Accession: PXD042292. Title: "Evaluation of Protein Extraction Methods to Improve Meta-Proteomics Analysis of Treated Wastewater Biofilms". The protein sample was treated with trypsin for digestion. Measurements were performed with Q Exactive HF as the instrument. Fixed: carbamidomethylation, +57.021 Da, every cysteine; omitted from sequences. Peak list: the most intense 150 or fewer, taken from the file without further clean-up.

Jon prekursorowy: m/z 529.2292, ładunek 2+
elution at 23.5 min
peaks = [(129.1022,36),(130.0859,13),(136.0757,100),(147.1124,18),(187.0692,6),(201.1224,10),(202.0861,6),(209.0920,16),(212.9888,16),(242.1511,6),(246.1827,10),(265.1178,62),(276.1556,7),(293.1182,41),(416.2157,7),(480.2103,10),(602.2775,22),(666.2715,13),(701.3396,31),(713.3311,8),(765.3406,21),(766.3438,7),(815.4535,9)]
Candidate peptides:
* YEVGEGM(+15.99)EK | 99%
PTMs: oxidation on M7
Chemical formula: C44H68N10O18S
Monoisotopic mass: 1056.4434 Da
Precursor error: +0.4 ppm
Backbone bonds with an ion: 5 of 8
Protein match: Elongation factor Ts (tsf, P64054)
Protein positions: 271-279
Neutral mass: 1056.444 Da
Stretches of unproven order: Y1-E2, G4-E5, G6-M7
Peak annotations:
mz,ion
129.10,y1-H2O
130.09,y1-NH3
136.08,Y immonium
147.11,y1
187.07,internal-GE
265.12,a2
276.16,y2
293.12,b2
416.22,y4-CH4SO
480.21,y4
602.28,y6-CH4SO
666.27,y6
701.34,y7-CH4SO
765.34,y7
766.34,y7 13C